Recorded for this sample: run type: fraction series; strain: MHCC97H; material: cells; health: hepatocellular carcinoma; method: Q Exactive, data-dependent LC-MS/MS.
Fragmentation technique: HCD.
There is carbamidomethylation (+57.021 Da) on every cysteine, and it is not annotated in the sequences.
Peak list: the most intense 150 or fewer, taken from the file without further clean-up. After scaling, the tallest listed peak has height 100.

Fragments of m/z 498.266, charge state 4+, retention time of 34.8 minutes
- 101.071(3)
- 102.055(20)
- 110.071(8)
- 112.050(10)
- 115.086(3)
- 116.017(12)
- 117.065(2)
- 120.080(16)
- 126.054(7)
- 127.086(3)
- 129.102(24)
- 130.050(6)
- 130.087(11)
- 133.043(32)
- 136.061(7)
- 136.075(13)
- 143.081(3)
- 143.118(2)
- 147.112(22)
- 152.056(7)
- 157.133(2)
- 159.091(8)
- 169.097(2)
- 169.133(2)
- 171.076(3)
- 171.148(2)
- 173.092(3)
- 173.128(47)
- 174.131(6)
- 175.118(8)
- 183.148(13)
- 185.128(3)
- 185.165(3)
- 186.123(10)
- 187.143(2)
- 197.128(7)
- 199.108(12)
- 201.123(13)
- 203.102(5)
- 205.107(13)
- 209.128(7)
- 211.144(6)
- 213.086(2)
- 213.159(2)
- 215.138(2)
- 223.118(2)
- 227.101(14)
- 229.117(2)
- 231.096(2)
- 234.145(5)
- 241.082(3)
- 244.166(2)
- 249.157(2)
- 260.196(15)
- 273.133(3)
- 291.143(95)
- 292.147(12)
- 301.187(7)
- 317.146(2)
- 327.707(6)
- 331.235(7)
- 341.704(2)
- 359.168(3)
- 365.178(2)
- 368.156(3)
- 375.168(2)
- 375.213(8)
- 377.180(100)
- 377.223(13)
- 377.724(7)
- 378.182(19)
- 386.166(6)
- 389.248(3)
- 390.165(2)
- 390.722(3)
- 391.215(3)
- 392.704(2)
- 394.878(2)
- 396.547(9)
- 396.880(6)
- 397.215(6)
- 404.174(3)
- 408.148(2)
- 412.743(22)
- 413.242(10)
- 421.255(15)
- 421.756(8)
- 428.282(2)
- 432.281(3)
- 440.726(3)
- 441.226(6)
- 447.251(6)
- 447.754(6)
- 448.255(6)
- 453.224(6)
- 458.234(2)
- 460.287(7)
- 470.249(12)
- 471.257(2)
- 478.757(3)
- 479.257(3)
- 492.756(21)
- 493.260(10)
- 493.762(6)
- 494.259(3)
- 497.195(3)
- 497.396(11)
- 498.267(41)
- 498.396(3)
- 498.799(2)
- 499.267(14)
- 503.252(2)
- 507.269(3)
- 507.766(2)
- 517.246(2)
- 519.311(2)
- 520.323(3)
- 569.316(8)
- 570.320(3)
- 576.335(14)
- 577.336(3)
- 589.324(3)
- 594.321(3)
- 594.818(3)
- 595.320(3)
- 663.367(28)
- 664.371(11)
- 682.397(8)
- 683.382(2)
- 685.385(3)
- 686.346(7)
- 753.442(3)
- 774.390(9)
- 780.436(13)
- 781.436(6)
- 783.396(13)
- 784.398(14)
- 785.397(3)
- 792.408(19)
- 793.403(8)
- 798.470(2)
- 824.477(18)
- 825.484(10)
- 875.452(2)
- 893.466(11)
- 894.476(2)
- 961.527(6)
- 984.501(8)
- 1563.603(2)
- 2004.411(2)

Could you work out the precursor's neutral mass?
1989.035 Da. Working: subtract the proton mass 1.00728 from the m/z, then multiply by 4.

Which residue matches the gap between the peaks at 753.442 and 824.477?
Observed difference: 71.035. Matching residue: alanine (A). Residue mass: 71.037.

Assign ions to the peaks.
147.11 y1+, 260.20 y2+, 331.24 y3+, 432.28 y4+, 519.31 y5+, 576.34 y6+, 663.37 y7+, 792.41 y8+, 893.47 y9+, 186.12 b2+, 470.25 b4+, 569.32 b5+, 682.40 b6+, 341.70 b6++, 753.44 b7+, 377.22 b7++, 824.48 b8+, 412.74 b8++, 984.50 b9+, 492.76 b9++, 129.10 y1-H2O+, 130.09 y1-NH3+, 774.39 y8-H2O+, 875.45 y9-H2O+, 169.10 b2-NH3+, 453.22 b4-NH3+, 498.27 prec++++, 317.15 int GSTA, 375.17 int CLT, 421.26 int HVIA, 441.23 int GFHV, 102.06 immonium E, 110.07 immonium H, 120.08 immonium F, 133.04 immonium C(cam), 377.72 b7++ iso1, 413.24 b8++ iso1, 493.26 b9++ iso1, 493.76 b9++ iso2, 494.26 b9++ iso3, 570.32 b5+ iso1, 577.34 y6+ iso1, 664.37 y7+ iso1, 825.48 b8+ iso1, 894.48 y9+ iso1

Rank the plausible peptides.
KGFHVIAACLTESGSTALK
Reliability: 99%

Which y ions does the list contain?
y1, y2, y3, y4, y5, y6, y7, y8 and y9.

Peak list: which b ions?
b2, b4, b5, b6, b7, b8 and b9.